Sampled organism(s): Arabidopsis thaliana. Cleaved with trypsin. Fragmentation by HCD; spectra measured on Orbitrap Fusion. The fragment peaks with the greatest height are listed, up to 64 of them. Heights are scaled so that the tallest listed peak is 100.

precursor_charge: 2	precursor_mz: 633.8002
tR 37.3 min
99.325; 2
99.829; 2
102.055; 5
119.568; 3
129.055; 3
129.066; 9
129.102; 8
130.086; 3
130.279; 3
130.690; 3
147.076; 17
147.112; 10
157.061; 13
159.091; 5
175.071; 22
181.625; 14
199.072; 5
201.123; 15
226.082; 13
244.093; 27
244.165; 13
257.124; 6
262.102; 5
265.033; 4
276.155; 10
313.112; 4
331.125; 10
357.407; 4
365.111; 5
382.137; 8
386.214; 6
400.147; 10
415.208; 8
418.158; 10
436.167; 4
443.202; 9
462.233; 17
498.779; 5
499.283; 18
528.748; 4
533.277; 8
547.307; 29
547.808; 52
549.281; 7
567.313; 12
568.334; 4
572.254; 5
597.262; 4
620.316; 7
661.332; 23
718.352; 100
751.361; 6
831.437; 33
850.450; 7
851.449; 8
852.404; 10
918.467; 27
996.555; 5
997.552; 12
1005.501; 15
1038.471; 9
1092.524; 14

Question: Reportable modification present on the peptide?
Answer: No, there is none to report.

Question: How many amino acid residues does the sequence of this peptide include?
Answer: Its length is 13 residues.

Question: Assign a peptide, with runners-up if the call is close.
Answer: SSSSSIGGAAWEK
Est. probability: 0.99

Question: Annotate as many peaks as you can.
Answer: [(102.06, "immonium E"), (129.07, "GA internal"), (129.10, "y1-H2O+"), (130.09, "y1-NH3+"), (147.08, "a2+"), (147.11, "y1+"), (157.06, "b2-H2O+"), (159.09, "immonium W"), (175.07, "b2+"), (201.12, "SI internal"), (244.09, "b3-H2O+"), (257.12, "GGAA internal"), (262.10, "b3+"), (276.16, "y2+"), (331.13, "b4-H2O+"), (418.16, "b5-H2O+"), (436.17, "b5+"), (462.23, "y3+"), (533.28, "y4+"), (661.33, "y6+"), (718.35, "y7+"), (831.44, "y8+"), (918.47, "y9+"), (1005.50, "y10+"), (1092.52, "y11+")]

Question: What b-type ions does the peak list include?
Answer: b2, b3 and b5.

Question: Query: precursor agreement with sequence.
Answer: Compared with the calculated m/z (633.8017), the error amounts to -2.3 ppm.

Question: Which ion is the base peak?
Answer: The m/z 718.352 peak is y7+, meaning the last 7 residues (GGAAWEK), charge 1+.

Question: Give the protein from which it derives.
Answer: UDP-glucuronate 4-epimerase 6 (GAE6, Q9LIS3), residues 86 to 98.